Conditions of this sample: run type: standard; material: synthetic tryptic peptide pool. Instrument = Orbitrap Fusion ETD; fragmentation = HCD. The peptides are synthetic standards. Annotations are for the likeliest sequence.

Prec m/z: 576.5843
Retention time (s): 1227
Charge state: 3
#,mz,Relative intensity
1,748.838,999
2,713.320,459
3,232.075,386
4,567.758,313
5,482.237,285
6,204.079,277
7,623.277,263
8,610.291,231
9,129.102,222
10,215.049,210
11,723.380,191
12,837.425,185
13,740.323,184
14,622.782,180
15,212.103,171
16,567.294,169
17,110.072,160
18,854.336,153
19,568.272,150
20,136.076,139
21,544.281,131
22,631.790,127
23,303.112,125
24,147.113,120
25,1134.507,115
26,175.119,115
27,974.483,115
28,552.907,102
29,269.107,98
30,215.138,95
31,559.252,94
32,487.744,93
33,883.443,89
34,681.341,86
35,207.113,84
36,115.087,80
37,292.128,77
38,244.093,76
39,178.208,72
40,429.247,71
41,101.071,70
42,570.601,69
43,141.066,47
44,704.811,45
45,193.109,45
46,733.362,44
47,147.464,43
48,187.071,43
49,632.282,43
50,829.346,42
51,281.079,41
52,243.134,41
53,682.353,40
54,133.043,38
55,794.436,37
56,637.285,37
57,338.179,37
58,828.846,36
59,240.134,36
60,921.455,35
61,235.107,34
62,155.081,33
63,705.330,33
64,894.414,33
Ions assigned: y(12)^2+ (748.838) | y(11)^2+ (713.320) | b(2) (232.075) | y(9)^2+ (567.758) | y(4) (482.237) | a(2) (204.079) | y(10)-NH3^2+ (623.277) | y(5) (610.291) | y(6) (723.380) | y(7) (837.425) | y(12)-NH3^2+ (740.323) | y(10)-H2O^2+ (622.782) | Imm-H (110.072) | Imm-Y (136.076) | y(10)^2+ (631.790) | b(3) (303.112) | y(9) (1134.507) | y(1) (175.119) | y(8) (974.483) | y(13)^3+ (552.907) | y(9)-NH3^2+ (559.252) | y(8)^2+ (487.744) | internal AY-CO (207.113) | internal YQ (292.128) | Imm-Q (101.071) | y(11)-NH3^2+ (704.811) | y(10)^2+ M+1 (632.282) | y(13)^2+ M+1 (829.346) | Imm-C(cam) (133.043) | y(2) (338.179) | y(13)^2+ (828.846) | internal AY (235.107)
Call: AC(cam)AYQC(cam)HNLQGSYR
Probability: 99%
Modified residues: carbamidomethylation on C2 and carbamidomethylation on C6; Calculated monoisotopic mass: 1726.7304 Da; Precursor mass error: +0.4 ppm; Explained intensity: 68%; Bonds covered: 12 of 13; Precursor neutral mass: 1726.731 Da; Residues the ladder does not order: G11-S12